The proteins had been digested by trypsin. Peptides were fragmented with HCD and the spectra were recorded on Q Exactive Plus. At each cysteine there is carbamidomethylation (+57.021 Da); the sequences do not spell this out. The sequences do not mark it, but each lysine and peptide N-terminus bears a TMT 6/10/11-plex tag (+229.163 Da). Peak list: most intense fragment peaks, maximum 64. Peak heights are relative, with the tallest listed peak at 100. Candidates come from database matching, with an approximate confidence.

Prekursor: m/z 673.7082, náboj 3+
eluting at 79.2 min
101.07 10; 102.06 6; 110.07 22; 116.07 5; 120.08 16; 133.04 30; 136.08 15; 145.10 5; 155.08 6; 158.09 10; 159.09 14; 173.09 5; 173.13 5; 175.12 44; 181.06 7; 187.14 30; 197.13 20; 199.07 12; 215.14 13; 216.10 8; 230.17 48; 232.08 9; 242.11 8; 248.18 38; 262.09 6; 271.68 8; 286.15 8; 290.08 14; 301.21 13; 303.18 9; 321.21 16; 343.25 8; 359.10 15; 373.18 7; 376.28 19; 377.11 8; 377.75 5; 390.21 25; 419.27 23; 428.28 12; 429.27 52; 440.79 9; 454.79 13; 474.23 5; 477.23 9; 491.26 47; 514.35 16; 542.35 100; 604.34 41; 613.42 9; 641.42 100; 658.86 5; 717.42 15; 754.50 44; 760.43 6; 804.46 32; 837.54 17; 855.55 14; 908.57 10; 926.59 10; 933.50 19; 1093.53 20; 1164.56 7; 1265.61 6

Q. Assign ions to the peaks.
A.
175.12,y1 +R
303.18,y2 +Q
390.21,y3 +S
491.26,y4 +T
604.34,y5 +L
717.42,y6 +L
804.46,y7 +S
933.50,y8 +E
1093.53,y9 +C
1164.56,y10 +A
1265.61,y11 +T
301.21,b1 +A
429.27,b2 +Q
542.35,b3 +L
641.42,b4 +V
754.50,b5 +L
855.55,b6 +T
926.59,b7 +A
158.09,y1-NH3
286.15,y2-NH3
373.18,y3-NH3
474.23,y4-NH3
837.54,b6-H2O
908.57,b7-H2O
514.35,a3
613.42,a4
145.10,internal TA-CO
155.08,internal TA-H2O
173.09,internal TA
187.14,internal LT-CO
197.13,internal LT-H2O
215.14,internal LT
216.10,internal SQ
232.08,internal AC
262.09,internal CE-CO
290.08,internal CE
359.10,internal CES-H2O
377.11,internal CES
101.07,imm Q
102.06,imm E
133.04,imm C(cam)
230.17,whole tag

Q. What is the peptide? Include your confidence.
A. AQLVLTACESLLTSQR - 0.99

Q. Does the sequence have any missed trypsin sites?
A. No site was missed.

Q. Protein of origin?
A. Inverted formin-2 (Inf2, Q0GNC1), residues 771 to 786.